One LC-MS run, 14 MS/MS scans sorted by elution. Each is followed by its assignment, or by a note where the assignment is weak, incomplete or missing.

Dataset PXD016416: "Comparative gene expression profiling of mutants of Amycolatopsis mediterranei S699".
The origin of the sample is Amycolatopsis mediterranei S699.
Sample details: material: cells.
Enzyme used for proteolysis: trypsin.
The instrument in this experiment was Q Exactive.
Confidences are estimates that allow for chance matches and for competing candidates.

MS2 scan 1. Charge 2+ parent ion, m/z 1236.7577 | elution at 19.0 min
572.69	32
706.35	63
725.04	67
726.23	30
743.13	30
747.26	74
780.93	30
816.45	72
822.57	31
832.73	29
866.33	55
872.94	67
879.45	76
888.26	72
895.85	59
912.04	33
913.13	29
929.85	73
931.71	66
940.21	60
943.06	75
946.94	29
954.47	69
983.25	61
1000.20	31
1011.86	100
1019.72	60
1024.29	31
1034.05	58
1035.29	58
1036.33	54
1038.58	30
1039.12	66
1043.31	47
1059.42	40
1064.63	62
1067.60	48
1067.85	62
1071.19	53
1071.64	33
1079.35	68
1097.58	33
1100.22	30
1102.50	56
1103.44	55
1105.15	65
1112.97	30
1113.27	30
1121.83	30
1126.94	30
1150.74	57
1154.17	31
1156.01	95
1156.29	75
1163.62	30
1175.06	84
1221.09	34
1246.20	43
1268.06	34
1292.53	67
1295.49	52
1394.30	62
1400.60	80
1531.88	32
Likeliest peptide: not identified

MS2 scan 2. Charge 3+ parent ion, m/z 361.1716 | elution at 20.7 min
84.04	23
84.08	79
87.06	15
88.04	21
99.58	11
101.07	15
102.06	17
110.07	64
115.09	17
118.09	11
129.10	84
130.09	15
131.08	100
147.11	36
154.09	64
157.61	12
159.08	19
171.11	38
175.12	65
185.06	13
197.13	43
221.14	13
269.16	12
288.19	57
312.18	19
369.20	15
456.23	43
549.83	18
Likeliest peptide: unknown

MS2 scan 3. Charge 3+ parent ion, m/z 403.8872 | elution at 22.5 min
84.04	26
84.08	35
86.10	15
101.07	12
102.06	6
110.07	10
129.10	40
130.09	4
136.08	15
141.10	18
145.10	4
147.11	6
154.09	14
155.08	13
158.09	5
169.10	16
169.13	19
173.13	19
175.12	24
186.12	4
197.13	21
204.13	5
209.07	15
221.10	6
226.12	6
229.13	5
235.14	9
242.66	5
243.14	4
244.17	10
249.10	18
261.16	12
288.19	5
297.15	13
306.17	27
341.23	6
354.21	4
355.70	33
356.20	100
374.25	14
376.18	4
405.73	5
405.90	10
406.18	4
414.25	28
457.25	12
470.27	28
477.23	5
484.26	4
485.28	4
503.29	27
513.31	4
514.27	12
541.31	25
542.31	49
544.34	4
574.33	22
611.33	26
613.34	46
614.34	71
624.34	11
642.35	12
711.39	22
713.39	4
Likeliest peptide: unknown

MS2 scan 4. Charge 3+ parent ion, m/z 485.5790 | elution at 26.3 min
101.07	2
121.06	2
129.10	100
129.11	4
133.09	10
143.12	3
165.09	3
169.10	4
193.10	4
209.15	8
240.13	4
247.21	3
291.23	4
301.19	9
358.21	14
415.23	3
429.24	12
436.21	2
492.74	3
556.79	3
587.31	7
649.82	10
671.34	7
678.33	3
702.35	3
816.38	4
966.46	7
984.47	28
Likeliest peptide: unidentified

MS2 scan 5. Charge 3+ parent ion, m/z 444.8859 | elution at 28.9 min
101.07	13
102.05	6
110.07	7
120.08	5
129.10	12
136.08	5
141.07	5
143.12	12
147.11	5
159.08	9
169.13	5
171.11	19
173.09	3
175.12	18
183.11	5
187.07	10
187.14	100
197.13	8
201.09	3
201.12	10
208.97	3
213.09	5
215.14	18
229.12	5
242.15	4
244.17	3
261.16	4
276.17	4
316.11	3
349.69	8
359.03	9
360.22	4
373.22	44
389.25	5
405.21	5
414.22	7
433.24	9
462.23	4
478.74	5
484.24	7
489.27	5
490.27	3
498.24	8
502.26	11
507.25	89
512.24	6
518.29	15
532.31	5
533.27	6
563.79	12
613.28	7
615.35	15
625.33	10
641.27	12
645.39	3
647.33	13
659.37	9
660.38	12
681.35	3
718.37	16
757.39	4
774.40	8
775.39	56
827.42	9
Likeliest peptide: unidentified
Seems to contain ions of: LGAEEITR (2+, m/z 444.74): b2 171.11, y1 175.12, b3 242.15, y2 276.17, y3 389.25, y4 518.29, y5 647.33, y6 718.37, y7 775.39

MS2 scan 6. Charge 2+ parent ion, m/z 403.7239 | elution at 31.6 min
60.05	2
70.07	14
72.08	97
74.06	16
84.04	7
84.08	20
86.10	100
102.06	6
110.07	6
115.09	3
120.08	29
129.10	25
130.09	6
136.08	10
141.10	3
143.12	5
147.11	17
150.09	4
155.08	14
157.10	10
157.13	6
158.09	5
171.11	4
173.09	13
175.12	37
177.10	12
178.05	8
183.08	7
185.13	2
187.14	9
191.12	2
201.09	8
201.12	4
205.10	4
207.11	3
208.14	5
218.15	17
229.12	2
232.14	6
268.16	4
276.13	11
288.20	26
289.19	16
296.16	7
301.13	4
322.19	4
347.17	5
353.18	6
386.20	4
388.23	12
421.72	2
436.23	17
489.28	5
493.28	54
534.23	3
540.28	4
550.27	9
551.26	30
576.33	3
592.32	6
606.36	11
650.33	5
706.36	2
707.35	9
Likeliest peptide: EALGFAAK [very likely]
Mass error: -0.2 ppm
Fragment annotation:
60.05	2	?
70.07	14	?
72.08	97	?
74.06	16	?
84.04	7	imm(E-H2O)
84.08	20	imm(K-NH3)
86.10	100	imm(L/I)
102.06	6	a1
110.07	6	?
115.09	3	?
120.08	29	imm(F)
129.10	25	y1-H2O
130.09	6	y1-NH3
136.08	10	?
141.10	3	?
143.12	5	?
147.11	17	y1
150.09	4	?
155.08	14	?
157.10	10	?
157.13	6	?
158.09	5	?
171.11	4	?
173.09	13	a2
175.12	37	?
177.10	12	?
178.05	8	?
183.08	7	b2-H2O
185.13	2	?
187.14	9	?
191.12	2	?
201.09	8	b2
201.12	4	y2-NH3
205.10	4	?
207.11	3	?
208.14	5	?
218.15	17	y2
229.12	2	?
232.14	6	?
268.16	4	?
276.13	11	int. GFA
288.20	26	?
289.19	16	y3
296.16	7	b3-H2O
301.13	4	?
322.19	4	?
347.17	5	int. GFAA
353.18	6	b4-H2O
386.20	4	?
388.23	12	?
421.72	2	?
436.23	17	?
489.28	5	?
493.28	54	y5
534.23	3	?
540.28	4	?
550.27	9	?
551.26	30	?
576.33	3	?
592.32	6	?
606.36	11	y6
650.33	5	?
706.36	2	?
707.35	9	?

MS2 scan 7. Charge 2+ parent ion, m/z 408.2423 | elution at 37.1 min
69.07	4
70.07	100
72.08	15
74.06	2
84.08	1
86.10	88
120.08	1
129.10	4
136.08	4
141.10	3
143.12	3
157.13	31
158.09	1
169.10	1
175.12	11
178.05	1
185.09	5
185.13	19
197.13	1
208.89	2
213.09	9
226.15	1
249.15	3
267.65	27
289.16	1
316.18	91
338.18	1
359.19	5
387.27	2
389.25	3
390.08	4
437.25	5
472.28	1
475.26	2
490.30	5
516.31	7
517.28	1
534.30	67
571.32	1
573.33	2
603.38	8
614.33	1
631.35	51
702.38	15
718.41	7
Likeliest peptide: IAPPVYR [very likely]
Mass error: -0.1 ppm
Fragment annotation:
69.07	4	?
70.07	100	imm(P)
72.08	15	imm(V)
74.06	2	?
84.08	1	?
86.10	88	imm(L/I)
120.08	1	?
129.10	4	?
136.08	4	imm(Y)
141.10	3	int. AP-CO
143.12	3	?
157.13	31	a2
158.09	1	y1-NH3
169.10	1	int. AP
175.12	11	y1
178.05	1	?
185.09	5	?
185.13	19	b2
197.13	1	int. PV
208.89	2	?
213.09	9	?
226.15	1	?
249.15	3	?
267.65	27	y4++
289.16	1	?
316.18	91	y5++
338.18	1	y2
359.19	5	?
387.27	2	?
389.25	3	?
390.08	4	?
437.25	5	y3
472.28	1	?
475.26	2	?
490.30	5	?
516.31	7	?
517.28	1	y4-NH3
534.30	67	y4
571.32	1	?
573.33	2	?
603.38	8	?
614.33	1	y5-NH3
631.35	51	y5
702.38	15	?
718.41	7	?

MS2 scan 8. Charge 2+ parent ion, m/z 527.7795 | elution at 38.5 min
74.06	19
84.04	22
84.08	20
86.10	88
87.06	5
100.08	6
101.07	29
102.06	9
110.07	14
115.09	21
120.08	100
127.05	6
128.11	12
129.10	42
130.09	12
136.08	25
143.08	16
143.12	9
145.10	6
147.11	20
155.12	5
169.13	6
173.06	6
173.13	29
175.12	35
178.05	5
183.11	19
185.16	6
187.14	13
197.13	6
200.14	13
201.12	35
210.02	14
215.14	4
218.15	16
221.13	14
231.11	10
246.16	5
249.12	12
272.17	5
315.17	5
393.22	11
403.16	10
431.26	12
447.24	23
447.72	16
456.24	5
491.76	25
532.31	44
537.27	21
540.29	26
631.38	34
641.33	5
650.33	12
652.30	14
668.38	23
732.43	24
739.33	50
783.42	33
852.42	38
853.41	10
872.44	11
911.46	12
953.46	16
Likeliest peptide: unassigned

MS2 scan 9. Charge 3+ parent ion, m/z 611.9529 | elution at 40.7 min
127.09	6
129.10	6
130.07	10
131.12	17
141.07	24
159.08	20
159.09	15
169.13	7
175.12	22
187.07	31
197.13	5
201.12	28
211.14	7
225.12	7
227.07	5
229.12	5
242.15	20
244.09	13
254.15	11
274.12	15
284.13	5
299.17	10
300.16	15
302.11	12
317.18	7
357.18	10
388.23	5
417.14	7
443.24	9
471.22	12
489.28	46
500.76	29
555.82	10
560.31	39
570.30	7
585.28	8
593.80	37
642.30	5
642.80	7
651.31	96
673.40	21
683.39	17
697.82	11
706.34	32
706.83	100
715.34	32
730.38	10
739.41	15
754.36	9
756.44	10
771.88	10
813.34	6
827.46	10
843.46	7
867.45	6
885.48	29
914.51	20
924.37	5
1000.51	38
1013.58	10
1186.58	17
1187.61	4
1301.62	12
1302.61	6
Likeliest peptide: not identified

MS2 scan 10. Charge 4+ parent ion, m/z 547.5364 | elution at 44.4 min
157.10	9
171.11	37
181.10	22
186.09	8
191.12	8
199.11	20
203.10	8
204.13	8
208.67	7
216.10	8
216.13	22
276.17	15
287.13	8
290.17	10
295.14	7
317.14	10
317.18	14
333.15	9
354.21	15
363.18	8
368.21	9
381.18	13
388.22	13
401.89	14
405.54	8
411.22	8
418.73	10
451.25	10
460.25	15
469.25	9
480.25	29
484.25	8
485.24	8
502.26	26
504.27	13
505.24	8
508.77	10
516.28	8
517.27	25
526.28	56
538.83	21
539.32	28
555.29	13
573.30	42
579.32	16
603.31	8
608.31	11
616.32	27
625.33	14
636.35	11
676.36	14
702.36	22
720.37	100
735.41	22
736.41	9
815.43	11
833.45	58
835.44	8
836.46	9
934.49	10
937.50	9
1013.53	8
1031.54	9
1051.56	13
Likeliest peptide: no reliable match

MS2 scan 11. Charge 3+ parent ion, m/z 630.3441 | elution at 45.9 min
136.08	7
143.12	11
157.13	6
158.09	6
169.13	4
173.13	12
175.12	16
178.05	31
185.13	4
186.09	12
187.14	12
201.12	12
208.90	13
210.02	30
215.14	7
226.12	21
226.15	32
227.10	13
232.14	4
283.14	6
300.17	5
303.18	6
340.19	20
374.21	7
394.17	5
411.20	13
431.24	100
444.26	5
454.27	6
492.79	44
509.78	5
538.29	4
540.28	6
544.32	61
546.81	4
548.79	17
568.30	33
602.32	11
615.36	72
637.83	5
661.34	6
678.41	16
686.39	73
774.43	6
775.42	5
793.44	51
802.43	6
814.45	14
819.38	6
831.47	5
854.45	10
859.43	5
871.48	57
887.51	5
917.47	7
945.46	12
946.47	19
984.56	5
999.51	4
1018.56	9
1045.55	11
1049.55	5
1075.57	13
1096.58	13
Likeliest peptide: not identified

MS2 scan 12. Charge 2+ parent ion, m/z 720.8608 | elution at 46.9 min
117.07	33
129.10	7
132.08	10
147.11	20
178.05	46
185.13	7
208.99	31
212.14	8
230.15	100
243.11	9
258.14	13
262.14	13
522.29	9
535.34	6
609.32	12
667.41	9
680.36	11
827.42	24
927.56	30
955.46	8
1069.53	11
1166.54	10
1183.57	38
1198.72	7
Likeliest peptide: no confident match

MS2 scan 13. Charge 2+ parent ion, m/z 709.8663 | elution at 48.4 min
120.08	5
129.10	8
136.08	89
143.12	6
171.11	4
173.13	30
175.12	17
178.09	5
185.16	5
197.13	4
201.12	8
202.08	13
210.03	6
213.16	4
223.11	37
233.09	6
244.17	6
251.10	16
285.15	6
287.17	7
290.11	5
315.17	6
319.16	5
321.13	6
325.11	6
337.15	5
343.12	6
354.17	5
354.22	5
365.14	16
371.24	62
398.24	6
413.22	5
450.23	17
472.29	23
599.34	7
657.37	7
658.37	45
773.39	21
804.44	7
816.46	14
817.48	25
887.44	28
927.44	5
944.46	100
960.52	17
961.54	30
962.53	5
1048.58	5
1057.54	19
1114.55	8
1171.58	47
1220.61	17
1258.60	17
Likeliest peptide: unassigned

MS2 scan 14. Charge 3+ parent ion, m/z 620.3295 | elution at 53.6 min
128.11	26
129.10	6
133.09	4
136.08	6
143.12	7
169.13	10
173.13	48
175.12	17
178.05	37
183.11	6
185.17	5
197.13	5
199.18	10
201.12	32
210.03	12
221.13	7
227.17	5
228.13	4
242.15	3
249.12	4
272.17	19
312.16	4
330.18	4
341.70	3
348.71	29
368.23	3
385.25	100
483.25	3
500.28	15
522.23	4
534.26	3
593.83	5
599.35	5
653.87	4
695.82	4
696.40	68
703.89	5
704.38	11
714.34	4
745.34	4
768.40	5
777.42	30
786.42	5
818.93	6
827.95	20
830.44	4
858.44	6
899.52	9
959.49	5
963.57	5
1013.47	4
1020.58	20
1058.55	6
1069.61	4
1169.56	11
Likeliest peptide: not identified